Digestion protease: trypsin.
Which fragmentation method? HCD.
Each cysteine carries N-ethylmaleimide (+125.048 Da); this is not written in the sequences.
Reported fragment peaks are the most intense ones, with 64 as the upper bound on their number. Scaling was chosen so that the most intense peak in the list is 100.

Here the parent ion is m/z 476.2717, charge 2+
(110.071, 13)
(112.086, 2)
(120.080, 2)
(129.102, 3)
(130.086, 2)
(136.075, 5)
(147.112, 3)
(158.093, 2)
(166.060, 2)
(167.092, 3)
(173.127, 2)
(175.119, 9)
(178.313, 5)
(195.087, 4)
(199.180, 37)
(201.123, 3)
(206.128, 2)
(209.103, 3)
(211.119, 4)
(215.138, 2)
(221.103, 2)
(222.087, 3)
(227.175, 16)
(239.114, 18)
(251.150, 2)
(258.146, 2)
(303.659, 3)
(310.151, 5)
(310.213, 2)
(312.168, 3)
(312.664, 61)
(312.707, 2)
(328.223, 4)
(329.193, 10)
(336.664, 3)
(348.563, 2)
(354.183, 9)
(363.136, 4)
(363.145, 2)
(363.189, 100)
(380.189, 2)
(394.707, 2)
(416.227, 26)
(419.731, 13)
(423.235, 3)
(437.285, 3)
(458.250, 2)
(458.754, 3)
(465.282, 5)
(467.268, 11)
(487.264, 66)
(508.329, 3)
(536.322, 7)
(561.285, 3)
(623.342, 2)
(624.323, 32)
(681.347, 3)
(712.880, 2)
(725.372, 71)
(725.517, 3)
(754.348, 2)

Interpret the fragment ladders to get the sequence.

Precursor at m/z 476.2717 and 2+, hence neutral mass 950.529 Da.

Start at 19.018 (water plus a proton) and follow the y series from the C-terminus:
y1 175.119: +156.101 = R
y3 329.193: +154.074 = possibly G + P (order not shown)
y4 416.227: +87.034 = S
y5 487.264: +71.037 = A
y6 624.323: +137.059 = H
y7 725.372: +101.049 = T
Delta mass, final y ion to intact peptide (MH+): 226.16 = possibly L/I + L/I

b series, N-terminal residue first, counted from a proton (1.007):
b2 227.175: +226.168 = possibly L/I + L/I
b3 328.223: +101.048 = T
b4 465.282: +137.059 = H
b5 536.322: +71.040 = A

Putting the steps together: (226.168 Da)THAS(154.074 Da)R. This is not a full sequence.

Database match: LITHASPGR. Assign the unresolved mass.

- LI: calculated 226.168, observed 226.168
- PG: calculated 154.074, observed 154.074
Peptide mass: 950.530 Da (calculated).

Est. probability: 0.99
Explained peaks: 363.19 = y7^2+ | 725.37 = y7 | 487.26 = y5 | 312.66 = y6^2+ | 199.18 = a2 | 624.32 = y6 | 416.23 = y4 | 239.11 = int(TH) | 227.18 = b2 | 110.07 = H immonium | 419.73 = y8^2+ | 467.27 = p-18^2+ | 329.19 = y3 | 354.18 = y7-18^2+ | 175.12 = y1 | 536.32 = b5 | 310.15 = int(THA) | 465.28 = b4 | 328.22 = b3 | 211.12 = int(TH-28) | 303.66 = y6-18^2+ | 508.33 = a5 | 437.29 = a4 | 209.10 = int(HA) | 423.24 = int(ITHA) | 312.17 = y3-17 | 310.21 = b3-18 | 158.09 = y1-17 | 221.10 = int(TH-18) | 215.14 = int(IT) | 112.09 = R-17 immonium